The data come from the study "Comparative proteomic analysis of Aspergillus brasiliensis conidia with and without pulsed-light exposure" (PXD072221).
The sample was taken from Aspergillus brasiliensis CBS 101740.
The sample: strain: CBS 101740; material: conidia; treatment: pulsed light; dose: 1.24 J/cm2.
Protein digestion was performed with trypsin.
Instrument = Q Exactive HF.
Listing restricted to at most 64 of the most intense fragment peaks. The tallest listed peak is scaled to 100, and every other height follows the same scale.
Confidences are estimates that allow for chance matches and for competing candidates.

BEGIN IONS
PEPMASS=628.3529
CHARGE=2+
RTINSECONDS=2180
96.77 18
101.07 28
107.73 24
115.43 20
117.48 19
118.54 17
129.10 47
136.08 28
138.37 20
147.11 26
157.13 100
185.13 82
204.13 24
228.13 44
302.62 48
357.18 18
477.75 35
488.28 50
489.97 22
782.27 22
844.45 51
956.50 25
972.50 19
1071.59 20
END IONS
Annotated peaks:
a2	157.13
b2	185.13
y8	844.45
y5	488.28
y1-H2O	129.10
internal-VQ	228.13
y9-H2O 2+	477.75
imm. Q	101.07
y1	147.11
y2	204.13
y10	1071.59
y9	972.50
Assignment: ALVQEQVGNLGK
Certainty: 99%
Molecular formula: C54H94N16O18; Calculated mass: 1254.6932 Da; Mass error: -1.6 ppm; Matched intensity: 65%; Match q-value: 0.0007; Measured neutral mass: 1254.691 Da